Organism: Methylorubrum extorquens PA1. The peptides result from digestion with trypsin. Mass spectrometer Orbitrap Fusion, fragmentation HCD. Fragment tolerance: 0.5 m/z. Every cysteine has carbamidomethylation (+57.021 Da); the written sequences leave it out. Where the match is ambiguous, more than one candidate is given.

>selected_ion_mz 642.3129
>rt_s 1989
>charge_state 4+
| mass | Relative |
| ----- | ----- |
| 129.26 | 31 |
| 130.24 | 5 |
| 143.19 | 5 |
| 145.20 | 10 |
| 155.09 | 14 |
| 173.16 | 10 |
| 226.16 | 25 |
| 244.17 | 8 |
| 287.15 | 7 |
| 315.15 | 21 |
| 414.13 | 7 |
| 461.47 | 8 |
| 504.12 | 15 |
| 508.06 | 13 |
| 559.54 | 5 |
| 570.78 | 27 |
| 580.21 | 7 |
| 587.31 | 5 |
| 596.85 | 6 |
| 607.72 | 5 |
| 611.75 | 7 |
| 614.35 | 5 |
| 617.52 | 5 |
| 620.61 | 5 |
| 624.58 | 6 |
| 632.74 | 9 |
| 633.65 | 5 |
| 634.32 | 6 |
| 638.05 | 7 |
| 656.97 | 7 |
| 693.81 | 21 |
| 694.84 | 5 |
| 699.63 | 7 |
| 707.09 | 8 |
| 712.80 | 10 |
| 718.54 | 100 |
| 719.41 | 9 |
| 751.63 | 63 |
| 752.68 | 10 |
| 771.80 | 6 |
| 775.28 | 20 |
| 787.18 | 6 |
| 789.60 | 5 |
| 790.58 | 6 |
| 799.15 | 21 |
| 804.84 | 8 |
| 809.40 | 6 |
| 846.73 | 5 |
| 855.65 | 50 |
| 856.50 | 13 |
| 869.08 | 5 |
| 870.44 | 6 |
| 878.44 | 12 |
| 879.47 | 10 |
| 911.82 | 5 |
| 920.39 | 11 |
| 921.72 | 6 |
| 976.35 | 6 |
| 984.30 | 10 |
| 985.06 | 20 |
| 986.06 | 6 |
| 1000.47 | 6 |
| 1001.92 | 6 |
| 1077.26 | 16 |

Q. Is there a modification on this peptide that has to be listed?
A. Negative.

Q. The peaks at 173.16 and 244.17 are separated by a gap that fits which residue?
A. Gap of 71.01 observed, consistent with residue mass 71.04 for alanine (A).

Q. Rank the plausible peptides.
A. {"ATAAVGQEEPPRHGEDLGKDFGER": "99%"}

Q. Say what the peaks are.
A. 145.20 a2, 155.09 b2-H2O, 173.16 b2, 226.16 b3-H2O, 244.17 b3, 315.15 b4, 414.13 b5, 508.06 y4, 570.78 y15^3+, 718.54 y19^3+, 751.63 y6 or y20^3+, 775.28 y21^3+, 855.65 y15^2+, 920.39 y16^2+, 984.30 y17^2+, 1077.26 y19^2+

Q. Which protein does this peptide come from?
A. Uncharacterized protein (Mchl_0936, B7L263), residues 103 to 126.